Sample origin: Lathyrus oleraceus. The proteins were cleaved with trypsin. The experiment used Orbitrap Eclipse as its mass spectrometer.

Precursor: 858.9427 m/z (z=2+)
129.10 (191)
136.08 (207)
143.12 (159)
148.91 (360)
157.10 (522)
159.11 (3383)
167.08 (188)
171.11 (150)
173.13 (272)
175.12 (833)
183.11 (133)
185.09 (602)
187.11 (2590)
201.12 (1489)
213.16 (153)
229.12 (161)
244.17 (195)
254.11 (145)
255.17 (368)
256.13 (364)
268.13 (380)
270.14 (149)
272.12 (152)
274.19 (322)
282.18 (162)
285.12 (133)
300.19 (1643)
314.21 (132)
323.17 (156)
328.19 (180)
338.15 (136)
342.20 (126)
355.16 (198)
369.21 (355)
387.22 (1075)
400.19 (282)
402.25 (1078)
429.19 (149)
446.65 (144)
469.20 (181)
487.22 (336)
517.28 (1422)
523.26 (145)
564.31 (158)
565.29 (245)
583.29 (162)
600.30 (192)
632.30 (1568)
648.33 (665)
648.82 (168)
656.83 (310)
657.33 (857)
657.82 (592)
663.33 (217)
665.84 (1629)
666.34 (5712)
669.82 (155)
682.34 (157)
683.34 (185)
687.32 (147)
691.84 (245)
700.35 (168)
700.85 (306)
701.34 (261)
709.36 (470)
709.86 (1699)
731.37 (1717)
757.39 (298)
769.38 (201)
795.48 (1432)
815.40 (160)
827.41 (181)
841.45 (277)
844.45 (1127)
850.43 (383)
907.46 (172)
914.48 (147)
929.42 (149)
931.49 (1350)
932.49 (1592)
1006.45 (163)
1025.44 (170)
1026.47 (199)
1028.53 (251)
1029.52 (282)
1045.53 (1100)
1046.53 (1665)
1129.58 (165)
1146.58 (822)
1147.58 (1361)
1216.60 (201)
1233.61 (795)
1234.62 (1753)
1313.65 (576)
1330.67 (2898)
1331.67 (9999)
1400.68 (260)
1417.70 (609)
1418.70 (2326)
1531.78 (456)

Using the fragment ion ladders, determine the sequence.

Precursor m/z 858.9427, charge 2+, neutral mass 1715.871 Da.

Take water plus a proton (19.018) as the start and read the y series from the C-terminus:
y1 175.12: +156.10 = R
y2 274.19: +99.07 = V
y3 402.25: +128.06 = Q
y4 517.28: +115.03 = D
y5 632.30: +115.02 = D
y6 731.37: +99.07 = V
y7 844.45: +113.08 = L/I
y8 931.49: +87.04 = S
y9 1045.53: +114.04 = N
y10 1146.58: +101.05 = T
y11 1233.61: +87.03 = S
y12 1330.67: +97.06 = P
y13 1417.70: +87.03 = S
How far from the last y ion to MH+? 299.18 = a gap that may be L/I + W (this step gives no order)

b series, reading in from the N-terminus, initial value a proton (1.007):
b2 187.11: +186.10 = a gap that may be S + V (this step gives no order)
b3 300.19: +113.08 = L/I
b4 387.22: +87.03 = S

The steps fix [186.10]LSPSTNSLVDDQVR, where a mass stands for residues that they leave open. Mass does not tell L from I, so L stands for either.

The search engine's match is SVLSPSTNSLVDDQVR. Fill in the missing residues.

SV weighs 186.100, for the gap of 186.10.
The peptide's calculated mass is 1715.869 Da.

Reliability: 0.99
What each peak is:
internal SP-CO	157.10
a2	159.11
internal SP-H2O	167.08
internal LS-CO	173.13
y1	175.12
internal LS-H2O	183.11
internal SP	185.09
b2	187.11
internal LS	201.12
internal VL	213.16
internal SPS-H2O	254.11
internal SPS	272.12
y2	274.19
b3-H2O	282.18
b3	300.19
internal LVD	328.19
b4-H2O	369.21
b4	387.22
internal PSTN	400.19
y3	402.25
internal PSTNS	487.22
y4	517.28
internal PSTNSL	600.30
y5	632.30
y12-H2O 2+	656.83
y12 2+	665.84
y13-H2O 2+	700.35
y13 2+	709.36
y6	731.37
y14-NH3 2+	757.39
b8-NH3	769.38
y7	844.45
p-NH3 2+	850.43
y8	931.49
y8 iso1	932.49
y9	1045.53
y10	1146.58
y11	1233.61
y12-NH3	1313.65
y12	1330.67
y13-NH3	1400.68
y13	1417.70